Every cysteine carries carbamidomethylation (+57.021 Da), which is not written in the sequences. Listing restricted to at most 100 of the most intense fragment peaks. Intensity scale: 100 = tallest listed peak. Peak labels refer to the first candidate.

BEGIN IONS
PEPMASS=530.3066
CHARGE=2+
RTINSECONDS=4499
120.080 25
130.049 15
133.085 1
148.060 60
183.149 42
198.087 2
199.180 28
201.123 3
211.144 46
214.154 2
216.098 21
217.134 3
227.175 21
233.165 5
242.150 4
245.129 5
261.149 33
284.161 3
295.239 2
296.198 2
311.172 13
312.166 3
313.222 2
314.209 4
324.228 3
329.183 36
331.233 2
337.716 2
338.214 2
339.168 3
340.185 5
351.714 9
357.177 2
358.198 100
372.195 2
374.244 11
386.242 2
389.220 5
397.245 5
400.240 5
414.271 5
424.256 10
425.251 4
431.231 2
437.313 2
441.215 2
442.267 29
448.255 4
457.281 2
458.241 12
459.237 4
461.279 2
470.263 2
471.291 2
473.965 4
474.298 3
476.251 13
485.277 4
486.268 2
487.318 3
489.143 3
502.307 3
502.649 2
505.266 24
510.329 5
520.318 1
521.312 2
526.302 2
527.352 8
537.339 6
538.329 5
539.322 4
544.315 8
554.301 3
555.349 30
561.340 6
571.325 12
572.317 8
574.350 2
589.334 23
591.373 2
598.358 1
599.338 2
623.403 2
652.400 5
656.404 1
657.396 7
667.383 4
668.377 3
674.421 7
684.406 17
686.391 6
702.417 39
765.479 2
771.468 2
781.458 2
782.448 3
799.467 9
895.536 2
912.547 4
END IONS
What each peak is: 148.060 = y1; 261.149 = y2; 358.198 = y3; 505.266 = y4; 227.175 = b2; 314.209 = b3; 442.267 = b4; 555.349 = b5; 702.417 = b6; 799.467 = b7; 912.547 = b8; 130.049 = y1-H2O; 340.185 = y3-H2O; 296.198 = b3-H2O; 424.256 = b4-H2O; 537.339 = b5-H2O; 538.329 = b5-NH3; 684.406 = b6-H2O; 781.458 = b7-H2O; 782.448 = b7-NH3; 895.536 = b8-NH3; 199.180 = a2; 414.271 = a4; 527.352 = a5; 674.421 = a6; 521.312 = precursor-H2O 2+; 183.149 = internal PL-CO; 198.087 = internal SQ-H2O; 201.123 = internal LS; 211.144 = internal PL; 214.154 = internal QL-CO; 216.098 = internal SQ; 217.134 = internal FP-CO; 242.150 = internal QL; 245.129 = internal FP; 311.172 = internal LSQ-H2O; 329.183 = internal LSQ; 389.220 = internal QLF; 476.251 = internal SQLF; 486.268 = internal QLFP; 120.080 = immonium F
Peptide: ILSQLFPLE
Match confidence: 99%
Other possibilities: none close
Chemical formula: C51H82N10O14
Calculated monoisotopic mass: 1058.6012 Da
Precursor error: -2.4 ppm
Source protein: Opiorphin prepropeptide (OPRPN, Q99935)
Location: 83-91
Species: Homo sapiens
Neutral mass: 1058.599 Da
Stretches of unproven order: none

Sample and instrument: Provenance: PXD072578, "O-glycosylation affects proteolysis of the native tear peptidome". The biological material was derived from Homo sapiens. Recorded for this sample: material: tear fluid; extract: endogenous peptides (10 kDa filtrate). No protease step here; the peptides were measured undigested. The mass spectrometer used was Orbitrap Eclipse, with HCD as the fragmentation method.